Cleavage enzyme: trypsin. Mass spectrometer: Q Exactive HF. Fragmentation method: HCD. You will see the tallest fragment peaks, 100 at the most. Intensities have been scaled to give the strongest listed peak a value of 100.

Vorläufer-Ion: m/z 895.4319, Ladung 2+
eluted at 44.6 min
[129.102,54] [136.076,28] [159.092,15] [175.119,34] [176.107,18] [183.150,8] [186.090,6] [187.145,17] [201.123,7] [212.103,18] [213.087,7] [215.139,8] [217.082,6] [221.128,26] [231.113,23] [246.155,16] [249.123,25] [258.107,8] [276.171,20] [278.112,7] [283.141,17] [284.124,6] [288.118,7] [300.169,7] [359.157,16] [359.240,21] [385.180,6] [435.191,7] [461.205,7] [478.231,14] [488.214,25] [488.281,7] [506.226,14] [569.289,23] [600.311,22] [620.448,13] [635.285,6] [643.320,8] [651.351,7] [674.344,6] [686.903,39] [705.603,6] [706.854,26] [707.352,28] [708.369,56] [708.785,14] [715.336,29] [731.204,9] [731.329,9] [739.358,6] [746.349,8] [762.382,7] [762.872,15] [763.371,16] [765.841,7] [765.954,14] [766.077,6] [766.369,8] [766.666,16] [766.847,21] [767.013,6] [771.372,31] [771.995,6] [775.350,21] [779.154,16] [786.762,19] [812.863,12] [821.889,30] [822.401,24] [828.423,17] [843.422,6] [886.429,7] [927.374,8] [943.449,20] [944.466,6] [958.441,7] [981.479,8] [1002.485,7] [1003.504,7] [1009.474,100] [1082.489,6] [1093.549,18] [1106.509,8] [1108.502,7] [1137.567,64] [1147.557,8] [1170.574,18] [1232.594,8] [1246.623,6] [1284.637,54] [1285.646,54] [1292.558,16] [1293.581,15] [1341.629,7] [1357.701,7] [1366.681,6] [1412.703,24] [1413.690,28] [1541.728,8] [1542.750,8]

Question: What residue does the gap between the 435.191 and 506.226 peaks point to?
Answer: For a gap of 71.035, the match is alanine (A), with residue mass 71.037.

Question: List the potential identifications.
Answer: FTEGAFKDWGYELAR
Certainty: firm, 99%

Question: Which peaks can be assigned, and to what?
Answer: imm. Y = 136.08, imm. W = 159.09, y1 = 175.12, a2 = 221.13, b2-H2O = 231.11, y2 = 246.16, b2 = 249.12, int(EGA) = 258.11, int(FK) = 276.17, int(TEG) = 288.12, int(TEGA) = 359.16, y3 = 359.24, b4 = 435.19, a5 = 478.23, b5-H2O = 488.21, y4 = 488.28, b5 = 506.23, y9++ = 569.29, b6-H2O = 635.29, y5 = 651.35, y12++ = 706.85, y12++ isotope = 707.35, y6 = 708.37, y13-NH3++ = 762.87, b7-H2O = 763.37, y13++ = 771.37, y14++ = 821.89, prec-H2O++ = 886.43, y8 = 1009.47, b9 = 1082.49, y9 = 1137.57, y10 = 1284.64, y10 isotope = 1285.65, y12 = 1412.70, y13 = 1541.73

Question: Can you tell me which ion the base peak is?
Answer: The peak at m/z 1009.474 belongs to y8, i.e. the last 8 residues (DWGYELAR), charge 1+.